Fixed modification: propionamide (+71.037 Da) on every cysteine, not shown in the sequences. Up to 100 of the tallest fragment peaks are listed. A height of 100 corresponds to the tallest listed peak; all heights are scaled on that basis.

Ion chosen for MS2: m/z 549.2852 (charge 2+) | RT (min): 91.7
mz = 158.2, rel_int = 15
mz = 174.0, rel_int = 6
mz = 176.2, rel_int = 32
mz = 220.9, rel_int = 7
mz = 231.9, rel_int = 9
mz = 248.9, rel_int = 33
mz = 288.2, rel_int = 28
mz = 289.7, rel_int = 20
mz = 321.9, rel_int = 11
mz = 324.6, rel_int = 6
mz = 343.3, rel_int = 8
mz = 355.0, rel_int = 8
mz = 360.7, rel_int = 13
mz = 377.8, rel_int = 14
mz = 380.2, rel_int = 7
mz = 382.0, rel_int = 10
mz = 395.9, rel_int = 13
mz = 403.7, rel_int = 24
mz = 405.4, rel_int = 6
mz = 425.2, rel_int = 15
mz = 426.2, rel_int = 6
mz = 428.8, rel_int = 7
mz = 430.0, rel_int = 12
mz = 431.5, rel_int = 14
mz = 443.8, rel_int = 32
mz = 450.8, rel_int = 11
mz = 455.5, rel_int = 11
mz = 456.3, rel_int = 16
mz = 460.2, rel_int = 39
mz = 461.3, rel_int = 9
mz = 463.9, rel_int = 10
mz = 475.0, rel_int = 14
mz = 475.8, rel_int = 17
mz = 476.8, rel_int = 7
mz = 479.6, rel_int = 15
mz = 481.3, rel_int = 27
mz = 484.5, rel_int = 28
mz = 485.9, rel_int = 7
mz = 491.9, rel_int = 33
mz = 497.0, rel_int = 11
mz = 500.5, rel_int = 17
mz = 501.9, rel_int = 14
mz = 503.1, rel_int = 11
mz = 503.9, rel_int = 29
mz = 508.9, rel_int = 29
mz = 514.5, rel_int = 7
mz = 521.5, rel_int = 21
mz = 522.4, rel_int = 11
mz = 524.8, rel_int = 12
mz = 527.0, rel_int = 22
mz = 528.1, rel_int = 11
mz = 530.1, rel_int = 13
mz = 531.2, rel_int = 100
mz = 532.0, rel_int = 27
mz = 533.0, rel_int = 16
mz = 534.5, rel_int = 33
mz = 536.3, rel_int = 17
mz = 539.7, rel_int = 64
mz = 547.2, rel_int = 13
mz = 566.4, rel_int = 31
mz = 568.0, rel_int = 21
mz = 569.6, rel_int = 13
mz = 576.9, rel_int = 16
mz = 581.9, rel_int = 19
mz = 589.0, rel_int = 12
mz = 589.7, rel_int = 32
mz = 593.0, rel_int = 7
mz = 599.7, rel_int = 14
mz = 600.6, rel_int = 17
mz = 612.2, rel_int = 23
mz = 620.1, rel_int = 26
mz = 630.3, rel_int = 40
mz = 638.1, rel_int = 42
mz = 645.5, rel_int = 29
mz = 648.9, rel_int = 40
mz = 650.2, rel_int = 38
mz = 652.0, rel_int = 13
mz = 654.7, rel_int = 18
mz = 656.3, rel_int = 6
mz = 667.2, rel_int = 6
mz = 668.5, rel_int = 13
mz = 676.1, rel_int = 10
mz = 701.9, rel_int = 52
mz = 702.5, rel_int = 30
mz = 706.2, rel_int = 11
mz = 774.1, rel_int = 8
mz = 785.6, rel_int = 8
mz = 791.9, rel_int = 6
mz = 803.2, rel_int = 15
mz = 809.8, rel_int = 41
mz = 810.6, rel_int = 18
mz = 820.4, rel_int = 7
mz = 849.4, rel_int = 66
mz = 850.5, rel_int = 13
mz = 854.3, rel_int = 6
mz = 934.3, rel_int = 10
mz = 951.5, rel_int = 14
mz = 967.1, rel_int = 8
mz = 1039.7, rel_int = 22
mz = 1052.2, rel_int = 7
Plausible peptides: {"FTFIEGDIR": 0.99}
Formula: C51H76N12O15
Monoisotopic mass: 1096.5553 Da
Precursor mass error: +0.5 ppm
From protein: SDR family oxidoreductase (Defa_26120, A0ABQ0EBD9)
Order not fixed by the main ion series: I4-E5, G6-D7, I8-R9
Peak identities: 288.2 -> y2 +IR, 460.2 -> y4 +GD, 702.5 -> y6 +IE, 849.4 -> y7 +F, 475.8 -> y8^2 +T, 248.9 -> b2 +FT, 638.1 -> b5 +FIE, 220.9 -> a2, 667.2 -> a6, 461.3 -> y4 M+1, 850.5 -> y7 M+1

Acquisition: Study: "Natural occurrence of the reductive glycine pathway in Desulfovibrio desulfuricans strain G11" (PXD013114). Derived from Desulfovibrio falkowii. Recorded for this sample: strain: G11 (DSM 7057); material: cells; medium: heterotrophic (acetate/H2/CO2/sulphate); time: late exponential phase. The digestion used trypsin. For these measurements the instrument was LTQ Orbitrap and fragmentation was done by CID. MS2 resolution: low (0.5 m/z tolerance).